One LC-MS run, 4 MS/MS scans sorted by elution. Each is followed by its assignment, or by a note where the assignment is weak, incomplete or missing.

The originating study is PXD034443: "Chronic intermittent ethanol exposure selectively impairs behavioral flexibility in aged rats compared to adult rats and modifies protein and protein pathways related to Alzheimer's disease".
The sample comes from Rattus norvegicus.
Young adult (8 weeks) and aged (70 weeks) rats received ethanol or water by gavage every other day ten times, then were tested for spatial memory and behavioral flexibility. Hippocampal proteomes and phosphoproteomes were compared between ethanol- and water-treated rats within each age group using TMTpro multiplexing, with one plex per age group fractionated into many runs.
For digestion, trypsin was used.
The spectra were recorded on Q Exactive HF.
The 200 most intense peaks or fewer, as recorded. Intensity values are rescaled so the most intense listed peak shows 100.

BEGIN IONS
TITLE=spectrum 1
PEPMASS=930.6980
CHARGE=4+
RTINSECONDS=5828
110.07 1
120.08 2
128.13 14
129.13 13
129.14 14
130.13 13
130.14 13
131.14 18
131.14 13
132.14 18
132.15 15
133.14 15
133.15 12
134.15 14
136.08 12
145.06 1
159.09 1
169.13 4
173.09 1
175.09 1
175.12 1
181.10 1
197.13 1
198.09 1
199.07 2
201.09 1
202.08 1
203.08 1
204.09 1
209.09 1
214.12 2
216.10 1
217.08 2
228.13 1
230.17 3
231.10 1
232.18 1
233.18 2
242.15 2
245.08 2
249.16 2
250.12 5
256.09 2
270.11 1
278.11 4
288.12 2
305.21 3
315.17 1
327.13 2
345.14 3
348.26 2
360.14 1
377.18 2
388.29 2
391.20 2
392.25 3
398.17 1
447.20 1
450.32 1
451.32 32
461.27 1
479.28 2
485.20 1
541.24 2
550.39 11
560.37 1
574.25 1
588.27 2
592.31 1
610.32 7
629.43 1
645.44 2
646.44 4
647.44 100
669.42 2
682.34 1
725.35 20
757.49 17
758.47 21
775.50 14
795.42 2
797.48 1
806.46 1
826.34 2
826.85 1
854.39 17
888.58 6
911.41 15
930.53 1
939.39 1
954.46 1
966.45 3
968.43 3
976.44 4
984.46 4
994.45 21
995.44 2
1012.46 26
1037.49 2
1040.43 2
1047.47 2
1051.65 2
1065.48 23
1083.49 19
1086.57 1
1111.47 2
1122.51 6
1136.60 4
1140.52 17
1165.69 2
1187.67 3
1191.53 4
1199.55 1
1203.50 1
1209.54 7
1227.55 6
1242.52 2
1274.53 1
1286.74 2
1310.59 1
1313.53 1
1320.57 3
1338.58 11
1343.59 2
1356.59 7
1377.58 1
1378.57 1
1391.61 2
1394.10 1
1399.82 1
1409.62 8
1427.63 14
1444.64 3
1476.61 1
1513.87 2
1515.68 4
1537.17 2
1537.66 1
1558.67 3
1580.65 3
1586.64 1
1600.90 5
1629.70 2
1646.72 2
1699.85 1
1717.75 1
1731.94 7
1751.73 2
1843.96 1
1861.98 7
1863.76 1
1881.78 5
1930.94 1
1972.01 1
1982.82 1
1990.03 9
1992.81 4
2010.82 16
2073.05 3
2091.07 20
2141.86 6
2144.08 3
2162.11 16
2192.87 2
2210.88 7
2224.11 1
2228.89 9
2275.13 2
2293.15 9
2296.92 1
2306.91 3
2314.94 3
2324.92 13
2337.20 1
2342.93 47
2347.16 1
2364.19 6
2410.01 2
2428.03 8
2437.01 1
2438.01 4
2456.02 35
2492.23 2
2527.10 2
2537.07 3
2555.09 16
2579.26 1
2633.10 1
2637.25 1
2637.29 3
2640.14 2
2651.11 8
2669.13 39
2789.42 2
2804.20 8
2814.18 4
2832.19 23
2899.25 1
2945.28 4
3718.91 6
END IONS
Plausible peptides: {"[TMTpro]-SSMDEGTAGSEAMATEEMSNLVNYIQPVK[TMTpro] + a sodium ion in place of a proton (+21.982 Da) (site open)": 0.90}
Explained peaks:
* 451.32 = y1
* 550.39 = y2
* 647.44 = y3
* 775.50 = y4
* 888.58 = y5
* 1051.65 = y6
* 1165.69 = y7
* 1990.03 = y14
* 2091.07 = y15
* 2162.11 = y16
* 2293.15 = y17
* 2364.19 = y18
* 2637.29 = y21
* 392.25 = b1
* 479.28 = b2
* 610.32 = b3
* 725.35 = b4
* 854.39 = b5
* 911.41 = b6
* 1012.46 = b7
* 1083.49 = b8
* 1140.52 = b9
* 1227.55 = b10
* 1356.59 = b11
* 1427.63 = b12
* 1558.67 = b13
* 1629.70 = b14
* 1881.78 = b16
* 2010.82 = b17
* 2141.86 = b18
* 2228.89 = b19
* 2342.93 = b20
* 2456.02 = b21
* 2555.09 = b22
* 2669.13 = b23
* 2832.19 = b24
* 2945.28 = b25
* 629.43 = y3-H2O
* 757.49 = y4-H2O
* 758.47 = y4-NH3
* 1972.01 = y14-H2O
* 2073.05 = y15-H2O
* 2144.08 = y16-H2O
* 2275.13 = y17-H2O
* 2347.16 = y18-NH3
* 461.27 = b2-H2O
* 592.31 = b3-H2O
* 994.45 = b7-H2O
* 1065.48 = b8-H2O
* 1122.51 = b9-H2O
* 1209.54 = b10-H2O
* 1338.58 = b11-H2O
* 1409.62 = b12-H2O
* 1863.76 = b16-H2O
* 1992.81 = b17-H2O
* 2210.88 = b19-H2O
* 2324.92 = b20-H2O
* 2438.01 = b21-H2O
* 2537.07 = b22-H2O
* 2651.11 = b23-H2O
* 2814.18 = b24-H2O
* 984.46 = a7
* 1199.55 = a10
* 1982.82 = a17
* 2314.94 = a20
* 2428.03 = a21
* 2527.10 = a22
* 2804.20 = a24
* 145.06 = internal GS
* 169.13 = internal PV-CO
* 173.09 = internal TA
* 175.09 = internal AM-CO
* 197.13 = internal PV
* 198.09 = internal AGS-H2O
* 199.07 = internal SE-H2O
* 201.09 = internal EA
* 202.08 = internal SN
* 203.08 = internal AM
* 214.12 = internal VN
* 216.10 = internal AGS
* 217.08 = internal SE
* 228.13 = internal NL
* 242.15 = internal IQ
* 245.08 = internal DE
* 250.12 = internal NY-CO
* 270.11 = internal EGT-H2O
* 278.11 = internal NY
* 288.12 = internal EGT
* 315.17 = internal SNL
* 345.14 = internal AGSE
* 377.18 = internal VNY
* 391.20 = internal NYI
* 136.08 = immonium Y
* 305.21 = whole tag
* 128.13 = tag reporter
* 129.13 = tag reporter
* 129.14 = tag reporter
* 130.13 = tag reporter
* 130.14 = tag reporter
* 131.14 = tag reporter
* 131.14 = tag reporter
* 132.14 = tag reporter
* 132.15 = tag reporter
* 133.14 = tag reporter
* 133.15 = tag reporter
* 134.15 = tag reporter

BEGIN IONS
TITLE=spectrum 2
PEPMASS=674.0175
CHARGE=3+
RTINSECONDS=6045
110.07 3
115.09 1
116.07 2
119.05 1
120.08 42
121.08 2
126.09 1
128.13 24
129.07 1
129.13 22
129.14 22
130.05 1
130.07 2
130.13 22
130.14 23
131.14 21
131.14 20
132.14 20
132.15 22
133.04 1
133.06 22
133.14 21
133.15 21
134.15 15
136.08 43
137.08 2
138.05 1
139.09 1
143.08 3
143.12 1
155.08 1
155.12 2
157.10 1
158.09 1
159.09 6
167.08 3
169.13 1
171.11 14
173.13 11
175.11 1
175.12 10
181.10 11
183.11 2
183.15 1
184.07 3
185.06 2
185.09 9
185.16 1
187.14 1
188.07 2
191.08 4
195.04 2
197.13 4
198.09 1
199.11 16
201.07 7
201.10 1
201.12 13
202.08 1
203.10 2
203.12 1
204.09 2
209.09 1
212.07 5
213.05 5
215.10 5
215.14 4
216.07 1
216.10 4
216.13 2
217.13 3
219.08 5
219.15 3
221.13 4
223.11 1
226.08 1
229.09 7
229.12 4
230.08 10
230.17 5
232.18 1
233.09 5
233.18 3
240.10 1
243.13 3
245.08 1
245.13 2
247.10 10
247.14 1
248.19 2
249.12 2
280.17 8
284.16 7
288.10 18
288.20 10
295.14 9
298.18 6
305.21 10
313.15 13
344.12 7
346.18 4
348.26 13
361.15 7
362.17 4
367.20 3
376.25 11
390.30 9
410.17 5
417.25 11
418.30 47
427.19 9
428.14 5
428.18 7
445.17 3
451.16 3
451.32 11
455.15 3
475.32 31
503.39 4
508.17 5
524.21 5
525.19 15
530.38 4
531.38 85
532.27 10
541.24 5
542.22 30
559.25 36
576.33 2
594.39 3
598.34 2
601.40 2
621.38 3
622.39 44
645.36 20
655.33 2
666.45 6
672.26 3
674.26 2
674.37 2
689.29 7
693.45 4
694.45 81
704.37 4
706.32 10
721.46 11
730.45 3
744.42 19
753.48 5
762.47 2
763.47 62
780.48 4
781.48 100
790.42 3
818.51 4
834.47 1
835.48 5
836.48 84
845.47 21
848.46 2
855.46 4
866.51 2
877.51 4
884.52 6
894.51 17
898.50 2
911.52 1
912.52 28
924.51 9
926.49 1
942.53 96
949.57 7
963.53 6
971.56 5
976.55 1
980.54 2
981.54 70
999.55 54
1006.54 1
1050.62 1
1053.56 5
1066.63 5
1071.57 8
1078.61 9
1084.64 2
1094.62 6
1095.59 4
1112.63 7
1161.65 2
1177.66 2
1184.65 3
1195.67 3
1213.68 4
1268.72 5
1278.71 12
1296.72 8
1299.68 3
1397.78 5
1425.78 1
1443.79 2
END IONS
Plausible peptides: {"[TMTpro]-LIYSMSLTTFPTNNN": 0.99}
Explained peaks:
* 247.10 = y2
* 361.15 = y3
* 559.25 = y5
* 706.32 = y6
* 418.30 = b1
* 531.38 = b2
* 694.45 = b3
* 781.48 = b4
* 912.52 = b5
* 999.55 = b6
* 1112.63 = b7
* 1213.68 = b8
* 229.09 = y2-H2O
* 230.08 = y2-NH3
* 344.12 = y3-NH3
* 445.17 = y4-NH3
* 541.24 = y5-H2O
* 542.22 = y5-NH3
* 689.29 = y6-NH3
* 763.47 = b4-H2O
* 894.51 = b5-H2O
* 981.54 = b6-H2O
* 1094.62 = b7-H2O
* 1195.67 = b8-H2O
* 1296.72 = b9-H2O
* 1443.79 = b10-H2O
* 390.30 = a1
* 503.39 = a2
* 666.45 = a3
* 753.48 = a4
* 884.52 = a5
* 971.56 = a6
* 1084.64 = a7
* 171.11 = internal PT-CO
* 173.13 = internal SL-CO
* 175.11 = internal TT-CO
* 181.10 = internal PT-H2O
* 183.11 = internal SL-H2O
* 185.09 = internal TT-H2O
* 187.14 = internal LT-CO
* 191.08 = internal SM-CO
* 197.13 = internal LT-H2O
* 198.09 = internal TN-H2O
* 199.11 = internal PT
* 201.07 = internal SM-H2O
* 201.12 = internal SL
* 203.10 = internal TT
* 215.14 = internal LT
* 216.10 = internal TN
* 217.13 = internal FP-CO
* 219.08 = internal SM
* 221.13 = internal TF-CO
* 245.13 = internal FP
* 249.12 = internal TF
* 295.14 = internal PTN-H2O
* 313.15 = internal PTN
* 346.18 = internal TFP
* 427.19 = internal PTNN
* 120.08 = immonium F
* 136.08 = immonium Y
* 305.21 = whole tag
* 128.13 = tag reporter
* 129.13 = tag reporter
* 129.14 = tag reporter
* 130.13 = tag reporter
* 130.14 = tag reporter
* 131.14 = tag reporter
* 131.14 = tag reporter
* 132.14 = tag reporter
* 132.15 = tag reporter
* 133.14 = tag reporter
* 133.15 = tag reporter
* 134.15 = tag reporter
* 121.08 = immonium F 13C
* 137.08 = immonium Y 13C

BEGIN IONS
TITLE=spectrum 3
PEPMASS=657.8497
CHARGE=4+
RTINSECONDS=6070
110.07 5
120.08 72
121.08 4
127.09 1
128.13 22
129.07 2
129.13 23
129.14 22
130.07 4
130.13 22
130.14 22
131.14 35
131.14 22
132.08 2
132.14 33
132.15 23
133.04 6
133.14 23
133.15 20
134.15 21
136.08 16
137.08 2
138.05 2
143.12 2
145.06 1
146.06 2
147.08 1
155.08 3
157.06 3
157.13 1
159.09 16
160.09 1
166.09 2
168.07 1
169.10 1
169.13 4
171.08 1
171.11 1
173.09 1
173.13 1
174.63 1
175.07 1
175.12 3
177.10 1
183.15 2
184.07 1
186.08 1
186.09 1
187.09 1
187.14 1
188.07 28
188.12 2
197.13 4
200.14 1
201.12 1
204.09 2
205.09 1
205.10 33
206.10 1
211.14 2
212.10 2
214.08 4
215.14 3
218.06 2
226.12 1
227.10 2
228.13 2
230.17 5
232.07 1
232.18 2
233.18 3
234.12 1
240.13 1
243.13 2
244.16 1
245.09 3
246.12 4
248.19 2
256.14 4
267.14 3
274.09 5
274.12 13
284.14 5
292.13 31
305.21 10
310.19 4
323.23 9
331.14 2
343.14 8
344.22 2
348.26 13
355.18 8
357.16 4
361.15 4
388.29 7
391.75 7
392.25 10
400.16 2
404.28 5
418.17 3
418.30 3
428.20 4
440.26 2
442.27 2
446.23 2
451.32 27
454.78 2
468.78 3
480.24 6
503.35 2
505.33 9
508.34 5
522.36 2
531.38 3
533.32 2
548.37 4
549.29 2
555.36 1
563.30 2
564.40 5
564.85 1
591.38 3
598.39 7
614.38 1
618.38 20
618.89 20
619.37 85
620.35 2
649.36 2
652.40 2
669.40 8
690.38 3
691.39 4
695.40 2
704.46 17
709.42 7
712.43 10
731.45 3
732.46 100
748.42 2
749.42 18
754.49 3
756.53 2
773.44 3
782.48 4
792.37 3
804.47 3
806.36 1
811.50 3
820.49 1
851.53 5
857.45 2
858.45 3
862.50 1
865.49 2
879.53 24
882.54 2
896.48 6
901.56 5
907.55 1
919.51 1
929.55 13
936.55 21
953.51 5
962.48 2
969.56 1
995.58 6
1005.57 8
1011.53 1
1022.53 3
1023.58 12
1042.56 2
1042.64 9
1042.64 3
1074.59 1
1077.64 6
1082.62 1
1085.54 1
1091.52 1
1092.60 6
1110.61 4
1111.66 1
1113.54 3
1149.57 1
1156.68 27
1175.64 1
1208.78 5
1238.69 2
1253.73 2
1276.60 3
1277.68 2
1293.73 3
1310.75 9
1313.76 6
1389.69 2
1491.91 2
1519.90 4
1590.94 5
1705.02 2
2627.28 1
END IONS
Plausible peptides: {"[TMTpro]-VVDMFGC[Carbamidomethyl]YLPVC[Carbamidomethyl]AVNFK[TMTpro] picked at isotope +1": 0.99}
Explained peaks:
* 451.32 = y1
* 598.39 = y2
* 712.43 = y3
* 811.50 = y4
* 882.54 = y5
* 1238.69 = y8
* 404.28 = b1
* 503.35 = b2
* 618.38 = b3
* 749.42 = b4
* 896.48 = b5
* 953.51 = b6
* 1113.54 = b7
* 1276.60 = b8
* 1389.69 = b9
* 695.40 = y3-NH3
* 1085.54 = a7
* 331.14 = internal VC[Carbamidomethyl]A
* 357.16 = internal PVC[Carbamidomethyl]
* 428.20 = internal PVC[Carbamidomethyl]A
* 120.08 = immonium F
* 133.04 = immonium C(cam)
* 136.08 = immonium Y
* 305.21 = whole tag
* 128.13 = tag reporter
* 129.13 = tag reporter
* 129.14 = tag reporter
* 130.13 = tag reporter
* 130.14 = tag reporter
* 131.14 = tag reporter
* 131.14 = tag reporter
* 132.14 = tag reporter
* 132.15 = tag reporter
* 133.14 = tag reporter
* 133.15 = tag reporter
* 134.15 = tag reporter
* 121.08 = immonium F 13C
* 137.08 = immonium Y 13C

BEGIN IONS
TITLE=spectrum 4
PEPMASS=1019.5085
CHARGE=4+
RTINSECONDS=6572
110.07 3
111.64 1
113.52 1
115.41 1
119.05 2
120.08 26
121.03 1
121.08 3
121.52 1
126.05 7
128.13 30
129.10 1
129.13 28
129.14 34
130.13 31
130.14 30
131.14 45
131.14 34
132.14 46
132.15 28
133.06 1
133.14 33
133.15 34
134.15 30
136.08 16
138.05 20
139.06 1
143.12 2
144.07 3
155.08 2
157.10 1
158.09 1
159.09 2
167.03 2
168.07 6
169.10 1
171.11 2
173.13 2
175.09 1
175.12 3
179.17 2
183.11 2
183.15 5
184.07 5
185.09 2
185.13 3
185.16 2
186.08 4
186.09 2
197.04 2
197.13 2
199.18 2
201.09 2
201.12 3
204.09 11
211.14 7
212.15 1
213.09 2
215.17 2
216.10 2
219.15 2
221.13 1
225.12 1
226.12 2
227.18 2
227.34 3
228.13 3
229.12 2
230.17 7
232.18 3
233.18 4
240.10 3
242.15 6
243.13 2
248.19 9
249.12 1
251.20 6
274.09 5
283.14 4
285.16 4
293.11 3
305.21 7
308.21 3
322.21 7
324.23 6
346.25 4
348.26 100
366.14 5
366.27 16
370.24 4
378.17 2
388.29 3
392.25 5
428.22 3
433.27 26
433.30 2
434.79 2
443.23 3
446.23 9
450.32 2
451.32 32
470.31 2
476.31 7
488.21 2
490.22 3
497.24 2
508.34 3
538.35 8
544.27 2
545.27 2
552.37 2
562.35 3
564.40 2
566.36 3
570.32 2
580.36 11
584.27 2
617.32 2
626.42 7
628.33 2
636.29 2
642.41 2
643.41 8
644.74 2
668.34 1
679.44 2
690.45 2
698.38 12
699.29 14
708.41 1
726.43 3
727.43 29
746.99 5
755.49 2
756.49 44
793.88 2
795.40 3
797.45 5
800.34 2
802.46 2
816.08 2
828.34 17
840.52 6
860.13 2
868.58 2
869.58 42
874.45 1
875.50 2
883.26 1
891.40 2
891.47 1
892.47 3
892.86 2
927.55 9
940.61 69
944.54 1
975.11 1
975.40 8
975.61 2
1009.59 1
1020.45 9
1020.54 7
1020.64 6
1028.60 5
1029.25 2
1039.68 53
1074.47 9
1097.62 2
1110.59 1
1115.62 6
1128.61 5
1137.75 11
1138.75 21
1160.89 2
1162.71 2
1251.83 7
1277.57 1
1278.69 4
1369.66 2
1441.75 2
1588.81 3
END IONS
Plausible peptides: {"[TMTpro]-QC[Trioxidation]DEFVAEYEPLLLEILVEVM[Oxidation]DPSFVC[Carbamidomethyl]SK[TMTpro]": 0.35}
Explained peaks:
* 451.32 = y1
* 538.35 = y2
* 698.38 = y3
* 797.45 = y4
* 1128.61 = y7
* 433.27 = b1
* 584.27 = b2
* 699.29 = b3
* 828.34 = b4
* 975.40 = b5
* 1074.47 = b6
* 1110.59 = y7-H2O
* 800.34 = a4
* 120.08 = immonium F
* 136.08 = immonium Y
* 305.21 = whole tag
* 128.13 = tag reporter
* 129.13 = tag reporter
* 129.14 = tag reporter
* 130.13 = tag reporter
* 130.14 = tag reporter
* 131.14 = tag reporter
* 131.14 = tag reporter
* 132.14 = tag reporter
* 132.15 = tag reporter
* 133.14 = tag reporter
* 133.15 = tag reporter
* 134.15 = tag reporter
* 121.08 = immonium F 13C